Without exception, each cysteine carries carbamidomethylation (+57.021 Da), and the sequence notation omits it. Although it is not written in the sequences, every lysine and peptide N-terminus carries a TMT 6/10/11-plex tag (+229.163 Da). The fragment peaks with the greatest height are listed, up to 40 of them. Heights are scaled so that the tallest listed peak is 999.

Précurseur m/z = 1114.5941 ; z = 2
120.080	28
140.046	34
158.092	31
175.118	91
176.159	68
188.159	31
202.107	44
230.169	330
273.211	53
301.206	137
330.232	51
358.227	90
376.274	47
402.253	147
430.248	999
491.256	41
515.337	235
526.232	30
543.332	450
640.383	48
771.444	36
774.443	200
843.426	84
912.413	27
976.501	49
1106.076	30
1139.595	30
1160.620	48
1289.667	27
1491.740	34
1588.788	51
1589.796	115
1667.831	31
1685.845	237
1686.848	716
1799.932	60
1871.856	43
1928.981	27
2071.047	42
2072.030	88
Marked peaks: 175.118 is y1 +R, 491.256 is y5, 774.443 is y8 +AVI, 976.501 is y10 +SD, 1160.620 is y12 +AL, 1289.667 is y13 +E, 1491.740 is y15 +AM, 1588.788 is y16 +P, 1685.845 is y17 +P, 843.426 is y17++, 301.206 is b1 +A, 430.248 is b2 +E, 543.332 is b3 +I, 640.383 is b4 +P, 1139.595 is b9, 158.092 is y1-NH3, 1667.831 is y17-H2O, 273.211 is a1, 402.253 is a2, 515.337 is a3, 1106.076 is precursor-NH3++, 526.232 is int(PPAME), 230.169 is tag ion
Matches:
- AEIPPAMEALSDAVISAGTR 0.99
Modifications: only the fixed ones | Molecular formula: C93[13C]4H163N24[15N]O32S | Mass error: +0.7 ppm | Bond coverage: 12 of 19 | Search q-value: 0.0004 | Protein: Ran GTPase-activating protein 1 (NEMVEDRAFT_v1g218953, A7SXB3) | Species: Nematostella vectensis

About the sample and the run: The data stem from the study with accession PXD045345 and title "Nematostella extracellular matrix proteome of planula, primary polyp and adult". The material is from Nematostella vectensis. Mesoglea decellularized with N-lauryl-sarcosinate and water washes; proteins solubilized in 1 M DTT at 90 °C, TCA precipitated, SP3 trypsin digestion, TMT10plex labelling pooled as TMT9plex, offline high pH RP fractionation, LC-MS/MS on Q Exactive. The peptides come from proteins digested with trypsin. Spectrometer: Q Exactive.